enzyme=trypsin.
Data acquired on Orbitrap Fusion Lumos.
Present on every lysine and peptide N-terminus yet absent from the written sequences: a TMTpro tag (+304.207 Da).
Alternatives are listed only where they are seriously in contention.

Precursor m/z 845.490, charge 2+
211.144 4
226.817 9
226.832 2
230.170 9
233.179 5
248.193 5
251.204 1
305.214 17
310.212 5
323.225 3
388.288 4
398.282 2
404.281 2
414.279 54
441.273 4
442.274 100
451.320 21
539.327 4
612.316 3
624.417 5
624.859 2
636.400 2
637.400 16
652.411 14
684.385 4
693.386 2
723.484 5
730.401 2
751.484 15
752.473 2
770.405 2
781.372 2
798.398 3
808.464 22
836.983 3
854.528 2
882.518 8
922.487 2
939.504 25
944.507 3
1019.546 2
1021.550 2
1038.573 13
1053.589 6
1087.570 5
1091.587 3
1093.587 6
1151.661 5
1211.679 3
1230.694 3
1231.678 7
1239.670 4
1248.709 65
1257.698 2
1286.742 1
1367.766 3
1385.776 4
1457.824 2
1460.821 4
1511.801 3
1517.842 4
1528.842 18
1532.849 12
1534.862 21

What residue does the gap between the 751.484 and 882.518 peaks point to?
Peak-to-peak difference 131.034; matches methionine (M), residue mass 131.040.

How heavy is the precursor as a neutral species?
By the relation M = (m/z − 1.00728) × 2, M is 1688.965 Da.

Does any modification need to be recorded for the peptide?
No modification to report.

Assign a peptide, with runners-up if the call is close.
HPLVMGNWK, 0.99

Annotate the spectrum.
211.144 = int PL; 305.214 = tag ion; 310.212 = int PLV; 414.279 = a(1); 442.274 = b(1); 451.320 = y(1); 539.327 = b(2); 612.316 = int PLVMGN; 624.417 = a(3); 624.859 = y(8)^2; 637.400 = y(2); 652.411 = b(3); 723.484 = a(4); 751.484 = b(4); 808.464 = y(4); 836.983 = precursor-NH3^2; 854.528 = a(5); 882.518 = b(5); 922.487 = y(5)-NH3; 939.504 = y(5); 1021.550 = y(6)-NH3; 1038.573 = y(6); 1053.589 = b(7); 1151.661 = y(7); 1231.678 = y(8)-NH3; 1239.670 = b(8); 1248.709 = y(8)